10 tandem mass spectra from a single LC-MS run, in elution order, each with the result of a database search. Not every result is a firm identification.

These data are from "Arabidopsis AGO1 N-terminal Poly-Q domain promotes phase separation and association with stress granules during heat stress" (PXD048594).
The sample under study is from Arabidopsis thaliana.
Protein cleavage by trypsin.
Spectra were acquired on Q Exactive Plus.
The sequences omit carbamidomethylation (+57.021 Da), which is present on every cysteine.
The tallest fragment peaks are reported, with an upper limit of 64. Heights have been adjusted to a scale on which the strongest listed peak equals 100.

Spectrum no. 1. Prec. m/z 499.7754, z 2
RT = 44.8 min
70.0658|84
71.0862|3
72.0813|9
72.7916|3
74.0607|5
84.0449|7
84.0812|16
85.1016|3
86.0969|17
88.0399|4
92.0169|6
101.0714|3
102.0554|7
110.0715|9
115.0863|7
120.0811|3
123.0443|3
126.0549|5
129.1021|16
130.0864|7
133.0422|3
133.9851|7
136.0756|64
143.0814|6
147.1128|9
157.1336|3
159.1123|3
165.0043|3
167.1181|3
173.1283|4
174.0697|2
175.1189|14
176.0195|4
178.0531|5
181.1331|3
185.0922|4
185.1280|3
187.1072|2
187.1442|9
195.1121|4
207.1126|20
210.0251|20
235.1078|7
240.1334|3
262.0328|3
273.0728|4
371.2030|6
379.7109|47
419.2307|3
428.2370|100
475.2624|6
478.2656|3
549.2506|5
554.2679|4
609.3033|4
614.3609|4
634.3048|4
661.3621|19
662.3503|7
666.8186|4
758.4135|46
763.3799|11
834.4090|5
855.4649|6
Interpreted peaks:
175.1189 → y1 +R
475.2624 → y4 +SNV
661.3621 → y6 +SV
758.4135 → y7 +P
379.7109 → y7(2+)
855.4649 → y8 +P
428.2370 → y8(2+)
143.0814 → b2 +AA
240.1334 → b3 +P
371.2030 → y3-17
419.2307 → y8-18(2+)
115.0863 → a2
159.1123 → internal-SV-28
167.1181 → internal-PP-28
185.0922 → internal-PS
187.1072 → internal-SV
195.1121 → internal-PP
70.0658 → immonium P
72.0813 → immonium V
Top candidate: AAPPSVSNVR at M+1 (prob. 0.98)
PTMs: none | Formula: C42H72N14O14

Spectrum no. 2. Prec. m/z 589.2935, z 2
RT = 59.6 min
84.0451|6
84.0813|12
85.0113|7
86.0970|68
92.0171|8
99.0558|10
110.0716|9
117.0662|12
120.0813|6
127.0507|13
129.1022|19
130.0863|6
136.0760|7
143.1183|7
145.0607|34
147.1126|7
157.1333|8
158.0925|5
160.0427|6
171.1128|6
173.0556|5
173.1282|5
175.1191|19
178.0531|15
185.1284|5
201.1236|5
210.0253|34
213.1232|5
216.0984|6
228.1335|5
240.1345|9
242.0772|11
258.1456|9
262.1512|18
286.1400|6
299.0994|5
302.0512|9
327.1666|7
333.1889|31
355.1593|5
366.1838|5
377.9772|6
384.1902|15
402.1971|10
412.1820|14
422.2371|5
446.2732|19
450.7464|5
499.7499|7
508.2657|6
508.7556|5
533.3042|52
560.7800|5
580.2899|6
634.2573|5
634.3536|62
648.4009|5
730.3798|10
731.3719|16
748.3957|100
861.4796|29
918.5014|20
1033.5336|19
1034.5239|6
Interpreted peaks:
175.1191 → y1 +R
262.1512 → y2 +S
333.1889 → y3 +A
446.2732 → y4 +L
533.3042 → y5 +S
634.3536 → y6 +T
748.3957 → y7 +N
861.4796 → y8 +L
918.5014 → y9 +G
1033.5336 → y10 +N(+0.98)
560.7800 → y11(2+) +S
145.0607 → b2 +GS
158.0925 → y1-17
730.3798 → y7-18
731.3719 → y7-17
366.1838 → y7-17(2+)
422.2371 → y8-18(2+)
450.7464 → y9-18(2+)
508.2657 → y10-18(2+)
508.7556 → y10-17(2+)
127.0507 → b2-18
242.0772 → b3-18
299.0994 → b4-18
412.1820 → b5-18
117.0662 → a2
580.2899 → prec-18(2+)
143.1183 → internal-GL-28
157.1333 → internal-LA-28
171.1128 → internal-GL
173.0556 → internal-N(+0.98)G
173.1282 → internal-SL-28
185.1284 → internal-LA
201.1236 → internal-SL
216.0984 → internal-NT
228.1335 → internal-LN
286.1400 → internal-N(+0.98)GL
86.0970 → immonium L/I
Top candidate: GSN(+0.98)GLNTSLASR (prob. 0.99)
PTMs: deamidation on N3 | Formula: C46H80N16O20 | Precursor error: -0.9 ppm

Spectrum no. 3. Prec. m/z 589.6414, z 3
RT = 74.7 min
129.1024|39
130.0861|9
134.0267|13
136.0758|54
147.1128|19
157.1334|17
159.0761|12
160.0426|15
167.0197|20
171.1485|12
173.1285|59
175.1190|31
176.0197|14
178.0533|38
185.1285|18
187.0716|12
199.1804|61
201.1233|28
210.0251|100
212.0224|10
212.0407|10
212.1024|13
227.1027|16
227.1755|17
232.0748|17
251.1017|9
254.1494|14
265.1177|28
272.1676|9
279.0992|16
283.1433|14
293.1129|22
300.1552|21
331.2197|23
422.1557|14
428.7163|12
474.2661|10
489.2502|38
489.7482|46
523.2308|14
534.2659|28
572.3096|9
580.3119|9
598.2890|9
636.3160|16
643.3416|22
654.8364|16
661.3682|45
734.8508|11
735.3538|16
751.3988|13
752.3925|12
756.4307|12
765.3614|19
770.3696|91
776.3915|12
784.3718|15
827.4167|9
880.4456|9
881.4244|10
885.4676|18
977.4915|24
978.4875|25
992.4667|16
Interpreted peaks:
175.1190 → y1 +R
331.2197 → y2 +R
428.7163 → y7(2+)
534.2659 → y9(2+) +PN
598.2890 → y10(2+) +Q
654.8364 → y11(2+) +I
734.8508 → y12(2+) +C
770.3696 → y13(2+) +A
227.1755 → b2 +LI
199.1804 → a2
735.3538 → y12(2+)+i
Top candidate: LIACIQPNPPSEDRR at M+1 (prob. 0.99)
PTMs: only the fixed ones | Formula: C74H124N24O24S

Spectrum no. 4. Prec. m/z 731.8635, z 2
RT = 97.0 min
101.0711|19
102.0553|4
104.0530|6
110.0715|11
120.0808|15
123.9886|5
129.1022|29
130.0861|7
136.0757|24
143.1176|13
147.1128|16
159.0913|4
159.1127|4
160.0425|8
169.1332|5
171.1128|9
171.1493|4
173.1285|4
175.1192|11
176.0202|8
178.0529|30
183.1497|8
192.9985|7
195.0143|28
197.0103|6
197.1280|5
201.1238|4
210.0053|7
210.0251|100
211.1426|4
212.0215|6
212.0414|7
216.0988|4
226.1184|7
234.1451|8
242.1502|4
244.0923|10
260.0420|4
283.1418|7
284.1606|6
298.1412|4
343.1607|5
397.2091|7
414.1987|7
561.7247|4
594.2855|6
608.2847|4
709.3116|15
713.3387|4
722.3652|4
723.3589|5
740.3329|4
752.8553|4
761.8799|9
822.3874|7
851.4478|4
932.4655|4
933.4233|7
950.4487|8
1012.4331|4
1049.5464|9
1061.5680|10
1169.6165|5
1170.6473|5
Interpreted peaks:
147.1128 → y1 +K
594.2855 → y5
709.3116 → y6 +N(+0.98)
822.3874 → y7 +I
950.4487 → y8 +Q
171.1128 → b2 +GL
414.1987 → b4 +QD
129.1022 → y1-18
130.0861 → y1-17
201.1238 → y2-17
933.4233 → y8-17
143.1176 → a2
723.3589 → prec-17(2+)
343.1607 → internal-QDV
101.0711 → immonium Q
120.0808 → immonium F
Top candidate: GLQDVQIN(+0.98)DNFAK (prob. 0.95)
PTMs: deamidation on N8 | Formula: C63H99N17O23 | Precursor error: +1.7 ppm

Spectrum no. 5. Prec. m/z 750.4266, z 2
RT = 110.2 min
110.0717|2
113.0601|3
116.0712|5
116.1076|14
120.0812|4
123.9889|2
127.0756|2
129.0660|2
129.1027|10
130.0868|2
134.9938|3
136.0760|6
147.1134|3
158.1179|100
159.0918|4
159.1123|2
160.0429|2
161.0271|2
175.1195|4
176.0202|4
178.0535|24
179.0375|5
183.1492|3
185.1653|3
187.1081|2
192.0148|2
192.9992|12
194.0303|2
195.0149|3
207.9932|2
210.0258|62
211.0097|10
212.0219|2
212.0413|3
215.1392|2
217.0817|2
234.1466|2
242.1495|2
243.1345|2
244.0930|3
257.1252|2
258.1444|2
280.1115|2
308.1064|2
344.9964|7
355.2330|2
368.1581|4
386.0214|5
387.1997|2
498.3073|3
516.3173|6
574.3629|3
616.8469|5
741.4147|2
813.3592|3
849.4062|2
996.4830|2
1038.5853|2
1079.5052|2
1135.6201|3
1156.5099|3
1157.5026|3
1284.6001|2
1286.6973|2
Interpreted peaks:
147.1134 → y1 +K
516.3173 → y4 +QLQ
257.1252 → b2 +QQ
129.1027 → y1-18
130.0868 → y1-17
258.1444 → y2-17
498.3073 → y4-18
368.1581 → b3-17
741.4147 → prec-17(2+)
Top candidate: QQQMLLLQQLQK at M+1 (prob. 0.30)

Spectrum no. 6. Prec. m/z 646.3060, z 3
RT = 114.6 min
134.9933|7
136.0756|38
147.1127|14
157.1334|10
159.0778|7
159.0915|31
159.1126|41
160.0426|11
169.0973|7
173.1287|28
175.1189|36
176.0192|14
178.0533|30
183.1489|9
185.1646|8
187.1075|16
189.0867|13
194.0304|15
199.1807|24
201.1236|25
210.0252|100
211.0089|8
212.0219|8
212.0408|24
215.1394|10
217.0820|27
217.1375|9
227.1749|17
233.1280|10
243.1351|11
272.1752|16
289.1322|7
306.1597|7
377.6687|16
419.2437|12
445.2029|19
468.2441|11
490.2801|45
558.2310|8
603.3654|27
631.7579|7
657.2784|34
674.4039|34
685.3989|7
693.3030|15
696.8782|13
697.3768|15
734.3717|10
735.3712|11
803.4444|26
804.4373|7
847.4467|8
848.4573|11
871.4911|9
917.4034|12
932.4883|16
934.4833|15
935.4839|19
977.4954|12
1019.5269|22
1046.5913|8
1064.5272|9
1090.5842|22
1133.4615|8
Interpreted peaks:
175.1189 → y1 +R
306.1597 → y2 +M
419.2437 → y3 +L
490.2801 → y4 +A
603.3654 → y5 +I
674.4039 → y6 +A
803.4444 → y7 +E
932.4883 → y8 +E
1019.5269 → y9 +S
657.2784 → b6
377.6687 → b7(2+) +P
1133.4615 → b10 +YSE
631.7579 → b11(2+) +E
289.1322 → y2-17
558.2310 → b10-18(2+)
136.0756 → immonium Y
Top candidate: CPGRGEPYSEEAIALMR at M+1 (prob. 0.99)
PTMs: only the fixed ones | Formula: C81H130N24O27S2

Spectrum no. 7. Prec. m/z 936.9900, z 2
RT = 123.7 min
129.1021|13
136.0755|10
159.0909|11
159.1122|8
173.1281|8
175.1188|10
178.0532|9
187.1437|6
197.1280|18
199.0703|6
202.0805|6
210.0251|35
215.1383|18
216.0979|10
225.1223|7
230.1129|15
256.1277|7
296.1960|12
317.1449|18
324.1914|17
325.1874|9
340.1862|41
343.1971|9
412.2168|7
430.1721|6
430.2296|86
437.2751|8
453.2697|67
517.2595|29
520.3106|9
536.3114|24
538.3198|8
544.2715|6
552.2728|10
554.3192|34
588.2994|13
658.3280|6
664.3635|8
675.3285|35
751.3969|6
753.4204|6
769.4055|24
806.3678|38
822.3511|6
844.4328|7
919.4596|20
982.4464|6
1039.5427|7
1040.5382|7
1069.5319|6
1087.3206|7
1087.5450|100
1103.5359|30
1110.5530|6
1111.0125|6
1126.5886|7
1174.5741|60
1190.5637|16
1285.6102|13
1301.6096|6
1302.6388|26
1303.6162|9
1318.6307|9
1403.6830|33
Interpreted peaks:
430.2296 → y4
517.2595 → y5 +S
588.2994 → y6 +A
675.3285 → y7 +S
806.3678 → y8 +M
919.4596 → y9 +I
1103.5359 → y11 +P(+15.99)A
552.2728 → y11(2+)
1190.5637 → y12 +S
1318.6307 → y13 +Q
129.1021 → y1-18
412.2168 → y4-18
1301.6096 → y13-17
225.1223 → b2-17
324.1914 → b3-17
437.2751 → b4-17
538.3198 → b5-17
753.4204 → b7-17
256.1277 → internal-ASP
317.1449 → internal-TQS
325.1874 → internal-LTQ-18
343.1971 → internal-LTQ
Top candidate: QIVLTQSP(+15.99)AIMSASPGQ(+0.98)K (prob. 0.95)
PTMs: oxidation on P8 and deamidation on Q17 | Formula: C80H137N21O28S | Precursor error: -0.4 ppm

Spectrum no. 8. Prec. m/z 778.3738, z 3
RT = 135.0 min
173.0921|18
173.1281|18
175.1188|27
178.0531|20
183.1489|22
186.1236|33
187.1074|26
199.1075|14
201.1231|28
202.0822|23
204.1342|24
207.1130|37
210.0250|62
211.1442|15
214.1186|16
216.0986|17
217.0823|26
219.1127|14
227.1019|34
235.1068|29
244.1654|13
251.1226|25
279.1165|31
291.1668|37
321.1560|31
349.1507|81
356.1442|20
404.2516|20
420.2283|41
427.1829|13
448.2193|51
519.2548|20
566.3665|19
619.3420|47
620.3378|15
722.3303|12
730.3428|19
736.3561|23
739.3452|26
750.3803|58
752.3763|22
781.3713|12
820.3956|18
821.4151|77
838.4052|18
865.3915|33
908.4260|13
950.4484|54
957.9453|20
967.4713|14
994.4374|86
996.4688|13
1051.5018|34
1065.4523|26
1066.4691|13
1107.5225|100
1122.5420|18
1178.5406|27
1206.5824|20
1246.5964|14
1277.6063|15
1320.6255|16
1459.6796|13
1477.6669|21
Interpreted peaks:
204.1342 → y2 +GK
291.1668 → y3 +S
404.2516 → y4 +L
619.3420 → y6 +SQ
750.3803 → y7 +M
821.4151 → y8 +A
950.4484 → y9 +E
1051.5018 → y10 +T
1122.5420 → y11 +A
202.0822 → b3 +GSG
349.1507 → b4 +F
448.2193 → b5 +V
519.2548 → b6 +A
838.4052 → b9 +FAT
186.1236 → y2-18
187.1074 → y2-17
820.3956 → b9-18
321.1560 → a4
Top candidate: GSGFVAFATP(+15.99)EEATEAMSQLSGK at M+2 (prob. 0.90)
PTMs: oxidation on P10 | Formula: C100H155N25O37S

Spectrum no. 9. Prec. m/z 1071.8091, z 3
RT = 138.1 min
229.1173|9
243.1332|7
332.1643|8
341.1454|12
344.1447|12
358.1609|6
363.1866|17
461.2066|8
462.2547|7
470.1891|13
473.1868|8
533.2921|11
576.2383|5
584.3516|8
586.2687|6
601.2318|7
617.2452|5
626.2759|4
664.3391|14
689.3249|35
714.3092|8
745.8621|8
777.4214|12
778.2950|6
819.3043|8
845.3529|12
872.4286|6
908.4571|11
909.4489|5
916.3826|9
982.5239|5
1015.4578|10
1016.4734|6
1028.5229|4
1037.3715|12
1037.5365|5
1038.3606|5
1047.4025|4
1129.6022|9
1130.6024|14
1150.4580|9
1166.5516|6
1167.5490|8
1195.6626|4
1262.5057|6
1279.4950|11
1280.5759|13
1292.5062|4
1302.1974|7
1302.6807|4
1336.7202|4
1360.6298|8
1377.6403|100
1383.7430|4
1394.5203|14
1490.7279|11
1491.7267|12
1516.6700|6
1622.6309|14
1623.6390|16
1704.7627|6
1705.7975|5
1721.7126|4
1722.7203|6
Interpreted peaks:
363.1866 → y3 +SEK
462.2547 → y4 +V
533.2921 → y5 +A
664.3391 → y6 +M
777.4214 → y7 +L
908.4571 → y8 +M
1166.5516 → y10 +EE
1280.5759 → y11 +N
1377.6403 → y12 +P
689.3249 → y12(2+)
1490.7279 → y13 +I
745.8621 → y13(2+)
909.4489 → y16(2+) +IDV
332.1643 → b3 +SML
461.2066 → b4 +E
576.2383 → b5 +D
778.2950 → b7 +SD
1037.3715 → b10 +SGD
1150.4580 → b11 +L
1279.4950 → b12 +E
1394.5203 → b13 +D
1622.6309 → b15 +ID
1721.7126 → b16 +V
1360.6298 → y12-17
229.1173 → internal-DL
243.1332 → internal-LE
341.1454 → internal-PNE
344.1447 → internal-DID
358.1609 → internal-LED
470.1891 → internal-PNEE
473.1868 → internal-DLED
601.2318 → internal-PNEEM
714.3092 → internal-PNEEML
1167.5490 → y10+i
1491.7267 → y13+i
1623.6390 → b15+i
1722.7203 → b16+i
Top candidate: SMLEDSDSGDLEDIDVIPNEEMLMAVSEK at M+2 (prob. 0.99)
PTMs: none | Formula: C132H215N31O55S3

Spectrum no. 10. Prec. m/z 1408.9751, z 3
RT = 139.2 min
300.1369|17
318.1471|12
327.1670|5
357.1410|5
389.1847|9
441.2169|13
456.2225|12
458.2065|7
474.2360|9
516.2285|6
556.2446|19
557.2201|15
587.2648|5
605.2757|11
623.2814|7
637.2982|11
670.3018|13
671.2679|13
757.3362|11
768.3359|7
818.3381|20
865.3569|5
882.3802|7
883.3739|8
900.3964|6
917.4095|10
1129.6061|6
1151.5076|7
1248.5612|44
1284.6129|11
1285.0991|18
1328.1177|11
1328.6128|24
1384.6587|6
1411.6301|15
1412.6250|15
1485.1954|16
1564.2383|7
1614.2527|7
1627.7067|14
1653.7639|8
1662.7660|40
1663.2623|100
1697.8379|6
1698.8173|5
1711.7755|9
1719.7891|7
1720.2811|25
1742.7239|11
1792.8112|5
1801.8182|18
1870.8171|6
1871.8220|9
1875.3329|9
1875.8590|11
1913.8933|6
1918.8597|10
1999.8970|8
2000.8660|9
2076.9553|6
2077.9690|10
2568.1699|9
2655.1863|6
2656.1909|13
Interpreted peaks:
441.2169 → y3 +YMK
556.2446 → y4 +D
671.2679 → y5 +D
818.3381 → y6 +F
917.4095 → y7 +V
1151.5076 → y9 +SF
1248.5612 → y10 +P
1411.6301 → y11 +Y
1627.7067 → y13 +SE
1742.7239 → y14 +D
1870.8171 → y15 +K
1999.8970 → y16 +E
2568.1699 → y22
1284.6129 → y22(2+)
2655.1863 → y23 +S
1328.1177 → y23(2+)
1384.6587 → y24(2+) +I
1614.2527 → y29(2+)
1662.7660 → y30(2+) +P
1719.7891 → y31(2+) +N
318.1471 → b3 +MSV
389.1847 → b4 +A
623.2814 → b6 +SF
900.3964 → b8 +YN
1653.7639 → y30-18(2+)
1792.8112 → y32-17(2+)
300.1369 → b3-18
458.2065 → b5-18
605.2757 → b6-18
768.3359 → b7-18
882.3802 → b8-18
883.3739 → b8-17
357.1410 → internal-PGSD
557.2201 → internal-PGSDAE
1328.6128 → y23(2+)+i
1412.6250 → y11+i
1663.2623 → y30(2+)+i
1720.2811 → y31(2+)+i
1871.8220 → y15+i
2656.1909 → y23+i
Top candidate: MSVASFYNPGSDAEISPATSLVEKDSEYPSFVFDDYMK at M+1 (prob. 0.85); or MSVASFYN(+0.98)PGSDAEISPATSLVEKDSEYPSFVFDDYMK (prob. 0.10)
PTMs: none | Formula: C189H275N41O65S2